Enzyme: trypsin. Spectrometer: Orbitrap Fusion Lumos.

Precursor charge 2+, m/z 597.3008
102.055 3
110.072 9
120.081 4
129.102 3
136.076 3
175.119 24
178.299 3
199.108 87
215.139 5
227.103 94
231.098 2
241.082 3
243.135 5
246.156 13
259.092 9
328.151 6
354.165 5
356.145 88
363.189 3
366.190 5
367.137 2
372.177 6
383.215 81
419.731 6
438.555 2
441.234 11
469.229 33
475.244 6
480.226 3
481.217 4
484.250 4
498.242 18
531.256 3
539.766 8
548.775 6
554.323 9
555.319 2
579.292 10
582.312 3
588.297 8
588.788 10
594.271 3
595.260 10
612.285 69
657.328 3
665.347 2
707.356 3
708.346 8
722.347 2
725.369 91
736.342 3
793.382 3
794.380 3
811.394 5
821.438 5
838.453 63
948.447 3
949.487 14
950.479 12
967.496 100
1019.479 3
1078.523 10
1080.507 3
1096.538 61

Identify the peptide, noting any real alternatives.
PEELLNDHAR
Probability: 0.99

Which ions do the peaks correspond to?
175.119  y1
246.156  y2
383.215  y3
498.242  y4
612.285  y5
725.369  y6
363.189  y6^2
838.453  y7
419.731  y7^2
967.496  y8
484.250  y8^2
1096.538  y9
548.775  y9^2
227.103  b2
356.145  b3
469.229  b4
582.312  b5
948.447  b8
1019.479  b9
366.190  y3-NH3
480.226  y4-H2O
481.217  y4-NH3
594.271  y5-H2O
595.260  y5-NH3
707.356  y6-H2O
708.346  y6-NH3
949.487  y8-H2O
475.244  y8-H2O^2
1078.523  y9-H2O
539.766  y9-H2O^2
199.108  a2
328.151  a3
441.234  a4
588.297  precursor-H2O^2
588.788  precursor-NH3^2
215.139  internal EL-CO
231.098  internal EE-CO
241.082  internal EE-H2O
243.135  internal EL
259.092  internal EE
354.165  internal EEL-H2O
367.137  internal NDH
372.177  internal EEL
102.055  immonium E
110.072  immonium H

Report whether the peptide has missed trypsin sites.
No.